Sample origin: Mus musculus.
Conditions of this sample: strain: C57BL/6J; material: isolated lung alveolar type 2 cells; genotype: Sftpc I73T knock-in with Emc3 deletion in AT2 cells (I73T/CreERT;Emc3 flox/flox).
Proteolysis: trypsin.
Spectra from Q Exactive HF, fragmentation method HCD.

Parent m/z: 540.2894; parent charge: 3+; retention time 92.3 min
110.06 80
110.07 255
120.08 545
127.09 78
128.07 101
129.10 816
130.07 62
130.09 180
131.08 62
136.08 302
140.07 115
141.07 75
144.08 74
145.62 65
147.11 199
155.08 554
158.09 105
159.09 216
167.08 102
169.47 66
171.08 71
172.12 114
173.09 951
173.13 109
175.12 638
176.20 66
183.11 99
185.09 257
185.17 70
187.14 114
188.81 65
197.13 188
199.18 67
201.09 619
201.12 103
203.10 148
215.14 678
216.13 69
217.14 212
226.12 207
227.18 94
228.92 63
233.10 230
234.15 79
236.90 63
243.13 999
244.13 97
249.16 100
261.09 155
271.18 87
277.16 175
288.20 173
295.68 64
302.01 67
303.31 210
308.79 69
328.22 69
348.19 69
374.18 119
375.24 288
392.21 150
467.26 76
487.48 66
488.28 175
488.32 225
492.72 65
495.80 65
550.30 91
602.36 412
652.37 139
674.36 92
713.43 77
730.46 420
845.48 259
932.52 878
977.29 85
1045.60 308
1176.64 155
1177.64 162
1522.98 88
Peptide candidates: {"AELEMLSDKNLSLR": "99%"}
Molecular formula: C68H119N19O24S
Calculated mass: 1617.8396 Da
Matched intensity: 36%
Taxon: Mus musculus
Precursor neutral mass: 1617.846 Da
Order not fixed by the main ion series: A1-E2, L3-E4
Marked peaks: 173.09: a2, 932.52: y8, 175.12: y1, 201.09: b2, 730.46: y6, 602.36: y5, 1045.60: y9, 375.24: y3, 845.48: y7, 488.32: y4, 288.20: y2, 1177.64: y10 iso1, 1176.64: y10, 374.18: int LEM, 158.09: y1-17, 271.18: y2-17, 713.43: y6-17